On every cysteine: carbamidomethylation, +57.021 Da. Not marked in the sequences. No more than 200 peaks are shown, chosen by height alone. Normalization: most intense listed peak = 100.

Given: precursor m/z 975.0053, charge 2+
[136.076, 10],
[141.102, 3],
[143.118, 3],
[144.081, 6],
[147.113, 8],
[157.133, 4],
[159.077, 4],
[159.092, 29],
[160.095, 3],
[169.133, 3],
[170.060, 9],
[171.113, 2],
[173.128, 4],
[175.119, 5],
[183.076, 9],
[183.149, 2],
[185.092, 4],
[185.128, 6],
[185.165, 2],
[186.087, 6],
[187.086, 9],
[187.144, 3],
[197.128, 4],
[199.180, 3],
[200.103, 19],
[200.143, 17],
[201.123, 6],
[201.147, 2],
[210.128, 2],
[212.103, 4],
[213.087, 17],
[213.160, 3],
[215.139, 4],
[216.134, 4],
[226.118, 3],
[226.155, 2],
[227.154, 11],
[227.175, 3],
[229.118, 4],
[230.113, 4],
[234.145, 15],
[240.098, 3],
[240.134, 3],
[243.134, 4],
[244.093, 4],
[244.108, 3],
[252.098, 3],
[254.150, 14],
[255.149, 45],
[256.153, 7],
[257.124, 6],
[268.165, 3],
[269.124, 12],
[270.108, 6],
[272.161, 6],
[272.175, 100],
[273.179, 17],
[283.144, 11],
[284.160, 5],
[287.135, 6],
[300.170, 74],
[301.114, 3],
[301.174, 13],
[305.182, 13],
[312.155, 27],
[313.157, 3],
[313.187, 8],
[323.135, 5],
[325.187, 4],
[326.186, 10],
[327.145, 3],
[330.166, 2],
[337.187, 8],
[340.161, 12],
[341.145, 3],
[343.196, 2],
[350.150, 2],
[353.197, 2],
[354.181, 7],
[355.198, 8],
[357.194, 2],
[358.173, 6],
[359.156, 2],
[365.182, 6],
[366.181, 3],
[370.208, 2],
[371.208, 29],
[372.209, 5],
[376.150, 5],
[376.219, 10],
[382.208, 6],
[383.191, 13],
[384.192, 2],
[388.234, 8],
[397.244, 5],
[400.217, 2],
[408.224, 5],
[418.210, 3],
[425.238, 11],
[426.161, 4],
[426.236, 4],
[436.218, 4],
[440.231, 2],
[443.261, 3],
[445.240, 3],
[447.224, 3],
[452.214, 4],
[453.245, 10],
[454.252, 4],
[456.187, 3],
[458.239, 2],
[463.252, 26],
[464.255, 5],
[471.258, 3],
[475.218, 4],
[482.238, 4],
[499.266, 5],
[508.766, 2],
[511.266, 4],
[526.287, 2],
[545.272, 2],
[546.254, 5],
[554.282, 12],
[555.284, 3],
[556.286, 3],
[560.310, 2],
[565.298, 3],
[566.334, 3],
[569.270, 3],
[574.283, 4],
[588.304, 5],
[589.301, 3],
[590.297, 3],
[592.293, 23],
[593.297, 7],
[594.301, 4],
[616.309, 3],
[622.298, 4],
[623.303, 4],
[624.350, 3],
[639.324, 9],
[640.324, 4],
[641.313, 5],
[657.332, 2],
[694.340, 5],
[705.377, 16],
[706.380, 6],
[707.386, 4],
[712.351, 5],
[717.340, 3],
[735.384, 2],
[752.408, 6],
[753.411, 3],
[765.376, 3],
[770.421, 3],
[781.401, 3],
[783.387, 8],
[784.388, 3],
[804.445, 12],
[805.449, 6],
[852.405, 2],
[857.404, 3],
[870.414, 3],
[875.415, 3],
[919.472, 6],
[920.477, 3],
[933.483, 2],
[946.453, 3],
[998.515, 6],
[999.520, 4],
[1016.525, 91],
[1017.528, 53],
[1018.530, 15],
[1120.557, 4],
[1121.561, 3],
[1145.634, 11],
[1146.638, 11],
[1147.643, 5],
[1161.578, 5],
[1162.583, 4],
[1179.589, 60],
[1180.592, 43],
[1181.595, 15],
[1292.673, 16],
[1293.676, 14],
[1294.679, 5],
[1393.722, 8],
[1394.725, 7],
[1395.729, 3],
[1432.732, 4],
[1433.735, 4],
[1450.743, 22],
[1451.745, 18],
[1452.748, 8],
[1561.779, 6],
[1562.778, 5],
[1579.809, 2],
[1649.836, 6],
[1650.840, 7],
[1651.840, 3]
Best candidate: WLAQGTIYPDVIESAASK
Estimated confidence: 99%
Mods: none
Formula: C89H137N21O28
Calculated monoisotopic mass: 1947.9942 Da
Precursor mass error: +1.0 ppm
Explained intensity: 70%
Backbone bonds with an ion: 16 of 17
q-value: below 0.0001
Order not shown by the fragments: W1-L2
Explained peaks: imm. Y = 136.08; y1 = 147.11; int(LA-CO) = 157.13; int(GT) = 159.08; imm. W = 159.09; imm. W 13C = 160.10; int(PD-CO) = 185.09; int(LA) = 185.13; int(VI-CO) = 185.17; int(QG) = 186.09; int(TI-CO) = 187.14; int(TI-H2O) = 197.13; int(AQ) = 200.10; int(SAA-H2O) = 212.10; int(PD) = 213.09; int(VI) = 213.16; int(TI) = 215.14; y2-H2O = 216.13; int(SAA) = 230.11; y2 = 234.15; int(IE) = 243.13; int(GTI-H2O) = 254.15; int(AQG) = 257.12; int(QGT-H2O) = 269.12; int(GTI) = 272.16; a2 = 272.18; a2 13C = 273.18; int(QGT) = 287.14; b2 = 300.17; b2 13C = 301.17; y3 = 305.18; int(PDV) = 312.16; int(PDV) 13C = 313.16; int(LAQ) = 313.19; int(IES) = 330.17; b3-H2O = 353.20; int(AQGT) = 358.17; int(ESAA) = 359.16; int(LAQG) = 370.21; b3 = 371.21; b3 13C = 372.21; int(YPD) = 376.15; y4 = 376.22; int(QGTI) = 400.22; int(PDVI) = 425.24; y5-H2O = 445.24; y5 = 463.25; y5 13C = 464.26; int(YPDV) = 475.22; b4-NH3 = 482.24; b4 = 499.27; y10++ = 508.77; int(PDVIE) = 554.28; int(PDVIE) 13C = 555.28; y6-H2O = 574.28; y11++ = 590.30; y6 = 592.29; y6 13C = 593.30; y6 13C2 = 594.30; b6-H2O = 639.32; b6-H2O 13C = 640.32; int(PDVIES) = 641.31; b6 = 657.33; y7 = 705.38; y7 13C = 706.38; y7 13C2 = 707.39; b7-H2O = 752.41; b7-H2O 13C = 753.41; b7 = 770.42; y8 = 804.45; y8 13C = 805.45; y9 = 919.47; y9 13C = 920.48; b8 = 933.48; y10-H2O = 998.52; y10-H2O 13C = 999.52; y10 = 1016.53; y10 13C = 1017.53; y10 13C2 = 1018.53; y11-H2O = 1161.58; y11-H2O 13C = 1162.58; y11 = 1179.59; y11 13C = 1180.59; y11 13C2 = 1181.60; y12 = 1292.67; y12 13C = 1293.68; y12 13C2 = 1294.68; y13 = 1393.72; y13 13C = 1394.73; y13 13C2 = 1395.73; y14-H2O = 1432.73; y14-H2O 13C = 1433.74; y14 = 1450.74; y14 13C = 1451.75; y14 13C2 = 1452.75; y15-NH3 = 1561.78; y15-NH3 13C = 1562.78; y16 = 1649.84; y16 13C = 1650.84; y16 13C2 = 1651.84

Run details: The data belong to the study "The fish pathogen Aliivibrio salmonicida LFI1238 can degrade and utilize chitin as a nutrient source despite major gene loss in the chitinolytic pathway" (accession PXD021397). Species: Aliivibrio salmonicida LFI1238. The sample: strain: LFI1238; medium: minimal medium with 1% beta-chitin as sole carbon source; time: mid-exponential phase. The enzyme used for digestion was trypsin. The measurements used Q Exactive as the mass spectrometer and HCD for fragmentation.